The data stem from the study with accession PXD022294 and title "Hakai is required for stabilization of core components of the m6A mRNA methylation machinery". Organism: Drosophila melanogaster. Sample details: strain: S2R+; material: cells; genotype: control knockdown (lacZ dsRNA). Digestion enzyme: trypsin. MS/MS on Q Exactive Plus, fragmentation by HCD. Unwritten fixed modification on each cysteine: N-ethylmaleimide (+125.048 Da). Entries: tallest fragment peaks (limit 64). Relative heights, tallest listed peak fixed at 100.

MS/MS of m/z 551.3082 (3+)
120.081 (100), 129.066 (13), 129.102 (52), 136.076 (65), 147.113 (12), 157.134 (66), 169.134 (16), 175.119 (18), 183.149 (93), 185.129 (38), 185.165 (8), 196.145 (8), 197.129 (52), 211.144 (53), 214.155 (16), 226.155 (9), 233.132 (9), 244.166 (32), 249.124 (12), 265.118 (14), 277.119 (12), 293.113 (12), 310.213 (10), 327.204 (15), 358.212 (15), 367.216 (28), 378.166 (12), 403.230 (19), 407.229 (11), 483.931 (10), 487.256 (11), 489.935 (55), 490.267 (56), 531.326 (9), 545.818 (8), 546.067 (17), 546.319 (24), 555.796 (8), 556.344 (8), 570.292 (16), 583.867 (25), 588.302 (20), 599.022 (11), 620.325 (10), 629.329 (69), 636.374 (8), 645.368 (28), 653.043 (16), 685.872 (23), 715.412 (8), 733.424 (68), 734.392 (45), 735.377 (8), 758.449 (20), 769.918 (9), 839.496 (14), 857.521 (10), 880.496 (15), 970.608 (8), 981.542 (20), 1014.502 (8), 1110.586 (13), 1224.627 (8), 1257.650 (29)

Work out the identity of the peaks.
147.113 [y1]; 244.166 [y2]; 407.229 [y3]; 636.374 [y5]; 733.424 [y6]; 367.216 [y6++]; 880.496 [y7]; 981.542 [y8]; 1110.586 [y9]; 555.796 [y9++]; 1257.650 [y10]; 629.329 [y10++]; 685.872 [y11++]; 734.392 [y12++]; 489.935 [y12+++]; 769.918 [y13++]; 185.129 [b2]; 129.102 [y1-H2O]; 226.155 [y2-H2O]; 715.412 [y6-H2O]; 358.212 [y6-H2O++]; 620.325 [y10-H2O++]; 157.134 [a2]; 183.149 [int. PI-CO]; 211.144 [int. PI]; 249.124 [int. TF]; 277.119 [int. FE]; 327.204 [int. PTK]; 378.166 [int. FET]; 487.256 [int. PIFE]; 490.267 [int. PTKY]; 588.302 [int. PIFET]; 735.377 [int. PIFETF]; 120.081 [immonium F]; 136.076 [immonium Y]

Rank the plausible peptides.
IAPIFETFPTKYPK
Certainty: 99%
Probably co-isolated: QIYEEQLKPVLVLNKLDR, charge 4, m/z 550.32; its peaks: 175.119 [y1]; 403.230 [y3]; 531.326 [y4]; 645.368 [y5]; 758.449 [y6]; 857.521 [y7]; 970.608 [y8]